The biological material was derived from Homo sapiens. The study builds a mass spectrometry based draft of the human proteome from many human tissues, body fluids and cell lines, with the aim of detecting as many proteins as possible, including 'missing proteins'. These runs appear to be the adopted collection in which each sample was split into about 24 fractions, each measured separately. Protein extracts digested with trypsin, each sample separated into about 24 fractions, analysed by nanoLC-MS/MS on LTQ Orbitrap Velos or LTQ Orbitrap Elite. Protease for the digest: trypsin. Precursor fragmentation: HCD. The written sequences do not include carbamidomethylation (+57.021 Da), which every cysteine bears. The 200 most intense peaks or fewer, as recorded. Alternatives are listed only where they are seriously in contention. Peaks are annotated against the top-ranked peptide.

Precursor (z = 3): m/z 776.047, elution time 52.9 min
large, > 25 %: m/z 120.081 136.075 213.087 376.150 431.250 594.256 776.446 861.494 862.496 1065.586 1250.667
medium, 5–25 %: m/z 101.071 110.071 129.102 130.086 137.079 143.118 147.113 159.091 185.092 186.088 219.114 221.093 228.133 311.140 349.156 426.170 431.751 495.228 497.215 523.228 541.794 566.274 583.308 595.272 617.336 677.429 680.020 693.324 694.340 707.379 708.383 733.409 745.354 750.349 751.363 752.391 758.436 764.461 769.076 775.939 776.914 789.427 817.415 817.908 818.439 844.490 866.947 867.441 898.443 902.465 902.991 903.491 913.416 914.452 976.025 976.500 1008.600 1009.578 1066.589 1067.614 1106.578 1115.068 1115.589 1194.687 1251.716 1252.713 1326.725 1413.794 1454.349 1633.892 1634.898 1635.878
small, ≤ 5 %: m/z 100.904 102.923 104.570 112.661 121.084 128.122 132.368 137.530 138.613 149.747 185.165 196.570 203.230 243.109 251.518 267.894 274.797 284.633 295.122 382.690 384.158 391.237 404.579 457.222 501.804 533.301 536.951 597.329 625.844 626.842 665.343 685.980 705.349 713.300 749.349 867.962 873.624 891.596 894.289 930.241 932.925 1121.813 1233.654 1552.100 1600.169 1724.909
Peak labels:
101.071,immonium Q
120.081,immonium F
121.084,immonium F+i
129.102,y1-H2O
130.086,y1-NH3
136.075,immonium Y
137.079,immonium Y+i
147.113,y1
185.092,a2
186.088,int(GQ)
213.087,b2
219.114,int(FA)
221.093,int(GY)
228.133,int(AVG)
243.109,int(GQG)
311.140,int(YF)
376.150,b3
384.158,int(GYY)
426.170,int(DYF)
431.250,y7^2
431.751,y7^2+i
495.228,a4
523.228,b4
533.301,y9^2
594.256,b5
597.329,y10^2
617.336,y11-NH3^2
625.844,y11^2
693.324,b6
707.379,y12^2
750.349,b7
817.415,y14^2
861.494,y7
862.496,y7+i
866.947,y15^2
867.441,y15^2+i
902.465,y16^2
913.416,b8
1065.586,y9
1066.589,y9+i
1233.654,y11-NH3
1250.667,y11
Best match: PDYFAVGYYGQGFPSFLRNK, 0.99
Molecular formula: C112H152N26O29; Theoretical neutral mass: 2325.1219 Da; Intensity explained: 58%; Cleavages seen: 12 of 19; Protein: Dedicator of cytokinesis protein 2 (DOCK2, Q92608); Residues: 1340-1359; Observed mass: 2325.119 Da; Order not fixed by the main ion series: P1-D2, G12-F13, P14-N19